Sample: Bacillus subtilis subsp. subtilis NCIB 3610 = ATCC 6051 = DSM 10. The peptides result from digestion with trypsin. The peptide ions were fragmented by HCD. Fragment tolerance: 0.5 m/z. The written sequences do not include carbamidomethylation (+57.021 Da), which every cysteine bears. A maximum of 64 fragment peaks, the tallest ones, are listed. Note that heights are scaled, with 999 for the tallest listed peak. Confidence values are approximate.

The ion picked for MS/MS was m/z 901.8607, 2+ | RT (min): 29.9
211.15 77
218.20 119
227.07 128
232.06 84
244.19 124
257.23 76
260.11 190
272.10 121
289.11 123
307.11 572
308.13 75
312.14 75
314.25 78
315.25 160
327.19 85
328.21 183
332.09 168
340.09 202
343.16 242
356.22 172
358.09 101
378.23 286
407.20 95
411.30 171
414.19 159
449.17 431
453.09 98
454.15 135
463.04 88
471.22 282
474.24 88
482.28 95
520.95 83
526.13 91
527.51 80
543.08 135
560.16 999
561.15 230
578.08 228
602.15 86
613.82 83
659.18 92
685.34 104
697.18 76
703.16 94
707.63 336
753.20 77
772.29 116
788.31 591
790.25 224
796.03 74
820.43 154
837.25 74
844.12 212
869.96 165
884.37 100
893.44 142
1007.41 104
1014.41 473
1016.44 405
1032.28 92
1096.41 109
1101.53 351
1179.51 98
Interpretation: VCM(+15.99)NCDYHFPMNAK (0.99)
Modified residues: oxidation on M3; Error: +1.3 ppm; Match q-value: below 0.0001; Protein: Acetyl-coenzyme A carboxylase carboxyl transferase subunit beta (accD, C0SP93); Observed mass: 1801.707 Da; Stretches of unproven order: V1-C2, C5-D6, Y7-H8, A13-K14
Marked peaks: 218.20: y(2) | 232.06: a(2) | 260.11: b(2) | 314.25: y(3)-H2O | 332.09: y(3) | 407.20: b(3) | 463.04: y(4) | 520.95: b(4) | 543.08: y(5)-NH3 | 560.16: y(5) | 561.15: y(5) M+1 | 772.29: y(12)²⁺ | 796.03: b(6) | 1007.41: y(8) | 1096.41: b(8)